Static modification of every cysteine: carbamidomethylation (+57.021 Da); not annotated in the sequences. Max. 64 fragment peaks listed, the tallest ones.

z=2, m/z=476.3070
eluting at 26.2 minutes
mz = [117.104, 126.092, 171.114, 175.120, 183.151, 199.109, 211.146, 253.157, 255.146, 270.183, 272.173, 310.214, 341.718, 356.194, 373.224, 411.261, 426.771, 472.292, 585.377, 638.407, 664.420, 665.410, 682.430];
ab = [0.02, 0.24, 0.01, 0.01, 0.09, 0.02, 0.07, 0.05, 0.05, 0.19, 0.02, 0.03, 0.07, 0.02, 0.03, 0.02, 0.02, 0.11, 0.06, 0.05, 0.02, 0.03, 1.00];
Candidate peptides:
1) (ac)-VKPIVTPR, probability 0.98
Modified residues: acetylation on the N-terminus; Formula: C44H78N12O11; Error: +8.6 ppm; Explained intensity: 85%; Protein: Guanine deaminase (GDA, Q9Y2T3); Precursor neutral mass: 950.599 Da; Residues whose order the peaks leave open: V1-K2
Explained peaks:
y1+	175.120
y2+	272.173
y3+	373.224
y4+	472.292
y5+	585.377
y6+	682.430
y6++	341.718
b2+	270.183
y2-NH3+	255.146
y3-NH3+	356.194
y6-H2O+	664.420
y6-NH3+	665.410
b2-NH3+	253.157
int(TP-CO)	171.114
int(PI-CO)	183.151
int(TP)	199.109
int(PI)	211.146
int(PIV)	310.214
int(PIVT)	411.261

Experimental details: The analysed material came from Homo sapiens. Protein digestion was performed with trypsin. Peptide fragmentation: HCD.